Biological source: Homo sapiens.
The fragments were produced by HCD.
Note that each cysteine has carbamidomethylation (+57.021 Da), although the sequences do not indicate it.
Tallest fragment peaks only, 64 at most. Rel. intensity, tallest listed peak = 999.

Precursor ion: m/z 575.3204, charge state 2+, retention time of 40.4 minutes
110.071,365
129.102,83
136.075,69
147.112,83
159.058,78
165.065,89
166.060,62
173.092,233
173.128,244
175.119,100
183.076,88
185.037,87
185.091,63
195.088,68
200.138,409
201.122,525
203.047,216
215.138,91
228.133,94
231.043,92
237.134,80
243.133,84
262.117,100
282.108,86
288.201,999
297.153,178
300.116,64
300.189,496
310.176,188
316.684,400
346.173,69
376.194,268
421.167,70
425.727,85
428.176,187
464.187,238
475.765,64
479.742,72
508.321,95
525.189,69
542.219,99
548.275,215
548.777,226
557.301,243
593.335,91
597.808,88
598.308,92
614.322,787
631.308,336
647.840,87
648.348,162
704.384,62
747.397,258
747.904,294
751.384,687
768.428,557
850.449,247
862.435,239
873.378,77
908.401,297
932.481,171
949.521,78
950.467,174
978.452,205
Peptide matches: {"SLVVHGPGDLR": 0.99}
Chemical formula: C50H84N16O15; Precursor mass error: -3.4 ppm; Intensity explained: 45%; Cleavages seen: 7 of 10; Protein: Sorbitol dehydrogenase (SORD, Q00796); Protein's organism: Homo sapiens; Observed mass: 1148.626 Da; Residues the ladder does not order: S1-L2, P7-D9
Matched peaks: 288.201: y2+, 614.322: y6+, 751.384: y7+, 201.122: b2+, 300.189: b3+, 110.071: imm(H), 376.194: y7++, 850.449: y8+, 173.128: a2+, 557.301: y5+, 862.435: b9+, 932.481: y9-NH3+, 175.119: y1+, 593.335: b6+, 425.727: y8++, 237.134: int(VH), 949.521: y9+, 195.088: int(HG)